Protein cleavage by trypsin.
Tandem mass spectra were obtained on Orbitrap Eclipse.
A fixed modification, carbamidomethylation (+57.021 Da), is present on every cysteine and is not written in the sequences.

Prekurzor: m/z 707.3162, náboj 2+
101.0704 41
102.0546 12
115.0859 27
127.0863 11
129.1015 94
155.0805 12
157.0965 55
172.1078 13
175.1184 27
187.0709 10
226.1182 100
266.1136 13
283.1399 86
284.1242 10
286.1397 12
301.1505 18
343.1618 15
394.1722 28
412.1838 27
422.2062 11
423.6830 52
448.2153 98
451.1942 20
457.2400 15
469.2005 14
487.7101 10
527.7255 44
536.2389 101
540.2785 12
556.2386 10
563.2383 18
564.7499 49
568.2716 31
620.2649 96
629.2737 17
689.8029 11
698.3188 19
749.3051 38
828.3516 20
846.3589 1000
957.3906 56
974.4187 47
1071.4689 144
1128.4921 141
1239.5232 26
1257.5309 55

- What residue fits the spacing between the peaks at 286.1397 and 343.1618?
  Gap of 57.0221 observed, consistent with residue mass 57.0215 for glycine (G).

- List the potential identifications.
  GVEGPQPEGDSGER (0.99)

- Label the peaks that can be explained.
  101.0704 → immonium Q
102.0546 → immonium E
127.0863 → internal GP-CO
129.1015 → a2
155.0805 → internal GP
157.0965 → b2
175.1184 → y1
187.0709 → internal EG
226.1182 → internal PQ
266.1136 → internal EGP-H2O
283.1399 → internal GPQ
284.1242 → internal EGP
286.1397 → b3
343.1618 → b4
412.1838 → internal EGPQ
422.2062 → b5-H2O
423.6830 → y8 2+
448.2153 → y4
487.7101 → y9 2+
527.7255 → y10-NH3 2+
536.2389 → y10 2+
540.2785 → a6
556.2386 → y11-NH3 2+
563.2383 → y5
564.7499 → y11 2+
568.2716 → b6
620.2649 → y6
629.2737 → y12 2+
749.3051 → y7
828.3516 → y8-H2O
846.3589 → y8
957.3906 → y9-NH3
974.4187 → y9
1071.4689 → y10
1128.4921 → y11
1239.5232 → b13
1257.5309 → y12

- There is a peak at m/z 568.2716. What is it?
  The peak at m/z 568.2716 is the ion b6, which here means the first 6 residues (GVEGPQ), charge 1+.

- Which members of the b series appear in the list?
  b2, b3, b4, b6 and b13.

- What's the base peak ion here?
  For m/z 846.3589, the assignment is y8: the last 8 residues (PEGDSGER), charge 1+.